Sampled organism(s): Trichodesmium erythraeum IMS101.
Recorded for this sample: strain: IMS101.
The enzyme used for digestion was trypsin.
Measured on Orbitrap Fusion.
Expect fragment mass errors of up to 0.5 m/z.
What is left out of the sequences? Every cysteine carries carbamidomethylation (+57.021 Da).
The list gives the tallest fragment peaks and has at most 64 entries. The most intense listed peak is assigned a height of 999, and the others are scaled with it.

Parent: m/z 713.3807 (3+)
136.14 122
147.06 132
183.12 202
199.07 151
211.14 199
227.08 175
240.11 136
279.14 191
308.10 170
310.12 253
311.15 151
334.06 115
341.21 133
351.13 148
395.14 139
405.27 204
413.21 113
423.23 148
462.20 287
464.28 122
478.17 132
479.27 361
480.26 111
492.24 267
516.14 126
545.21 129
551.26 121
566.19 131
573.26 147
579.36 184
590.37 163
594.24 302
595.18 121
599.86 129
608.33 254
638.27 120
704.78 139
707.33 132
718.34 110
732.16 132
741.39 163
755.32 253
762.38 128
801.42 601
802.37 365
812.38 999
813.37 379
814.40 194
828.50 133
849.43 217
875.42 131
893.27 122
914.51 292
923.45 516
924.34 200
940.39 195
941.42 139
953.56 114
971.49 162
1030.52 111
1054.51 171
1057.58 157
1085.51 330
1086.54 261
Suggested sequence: IPIPAPPDLGNLQGFEQGFK (very strong)
Matched intensity: 54%
Bond coverage: 13 of 19
Source protein: Protochlorophyllide reductase (Tery_0109, Q11A66)
Protein positions: 158-177
Species: Trichodesmium erythraeum
Order taken from the database: I1-P2, I3-A5, P6-D8, G18-F19
Ions assigned: [(147.06, "y1"), (183.12, "a2"), (211.14, "b2"), (240.11, "y4 2+"), (351.13, "y3"), (462.20, "y4-NH3"), (464.28, "a5"), (479.27, "y4"), (480.26, "y4 M+1"), (492.24, "b5"), (599.86, "b12 2+"), (608.33, "y5"), (755.32, "y6"), (801.42, "b8"), (802.37, "b8 M+1"), (812.38, "y7"), (813.37, "y7 M+1"), (914.51, "b9"), (923.45, "b18 2+ or y8-NH3"), (940.39, "y8"), (941.42, "y8 M+1"), (953.56, "b10-H2O"), (971.49, "b10"), (1085.51, "b11"), (1086.54, "b11 M+1")]